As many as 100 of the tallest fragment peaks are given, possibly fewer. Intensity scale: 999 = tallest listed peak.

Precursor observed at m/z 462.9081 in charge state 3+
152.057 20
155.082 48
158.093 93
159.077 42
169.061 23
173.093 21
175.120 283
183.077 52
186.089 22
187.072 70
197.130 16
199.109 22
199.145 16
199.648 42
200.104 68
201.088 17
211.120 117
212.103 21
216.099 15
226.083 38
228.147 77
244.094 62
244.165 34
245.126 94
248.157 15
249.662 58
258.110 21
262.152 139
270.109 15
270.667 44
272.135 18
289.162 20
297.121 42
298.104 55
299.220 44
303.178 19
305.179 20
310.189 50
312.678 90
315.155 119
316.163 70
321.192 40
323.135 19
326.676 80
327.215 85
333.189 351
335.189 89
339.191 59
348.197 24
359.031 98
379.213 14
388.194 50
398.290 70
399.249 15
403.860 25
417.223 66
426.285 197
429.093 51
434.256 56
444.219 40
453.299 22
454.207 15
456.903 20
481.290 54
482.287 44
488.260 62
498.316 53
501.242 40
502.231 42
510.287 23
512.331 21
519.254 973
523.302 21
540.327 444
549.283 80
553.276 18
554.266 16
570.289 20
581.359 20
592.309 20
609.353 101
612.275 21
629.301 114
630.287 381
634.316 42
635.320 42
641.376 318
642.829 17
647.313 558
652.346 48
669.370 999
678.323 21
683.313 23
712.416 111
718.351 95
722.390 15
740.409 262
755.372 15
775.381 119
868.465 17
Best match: ARVVNEAQGEASR
Posterior probability: 99%
Mods: none
Monoisotopic mass: 1385.7011 Da
Explained intensity: 78%
Cleavages seen: 10 of 12
From protein: Protein HflK (SPO1329, Q5LTT3)
Protein's organism: Ruegeria pomeroyi
Observed mass: 1385.702 Da
Order taken from the database: A1-R2, G9-E10
Ion assignments:
* 175.12 = y1
* 262.15 = y2
* 333.19 = y3
* 519.25 = y5
* 647.31 = y6
* 718.35 = y7
* 228.15 = b2
* 327.22 = b3
* 426.29 = b4
* 540.33 = b5
* 270.67 = b5++
* 669.37 = b6
* 335.19 = b6++
* 740.41 = b7
* 868.47 = b8
* 158.09 = y1-NH3
* 245.13 = y2-NH3
* 316.16 = y3-NH3
* 444.22 = y4-H2O
* 501.24 = y5-H2O
* 502.23 = y5-NH3
* 629.30 = y6-H2O
* 630.29 = y6-NH3
* 315.16 = y6-H2O++
* 211.12 = b2-NH3
* 310.19 = b3-NH3
* 523.30 = b5-NH3
* 652.35 = b6-NH3
* 326.68 = b6-NH3++
* 299.22 = a3
* 398.29 = a4
* 512.33 = a5
* 641.38 = a6
* 712.42 = a7
* 456.90 = p-H2O+++
* 159.08 = AS internal
* 169.06 = GE-H2O internal
* 173.09 = EA-CO internal
* 183.08 = EA-H2O internal
* 186.09 = QG internal
* 187.07 = GE internal
* 199.15 = VV internal
* 200.10 = AQ internal
* 201.09 = EA internal
* 216.10 = NE-CO internal
* 226.08 = NE-H2O internal
* 244.09 = NE internal
* 258.11 = GEA internal

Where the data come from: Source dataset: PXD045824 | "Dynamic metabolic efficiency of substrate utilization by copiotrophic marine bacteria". Species listed for the study: Alteromonas macleodii and Ruegeria pomeroyi DSS-3. Experimental condition: strain: DSS-3; material: cells; medium: acetate. Proteolysis: trypsin. Run on Orbitrap Fusion.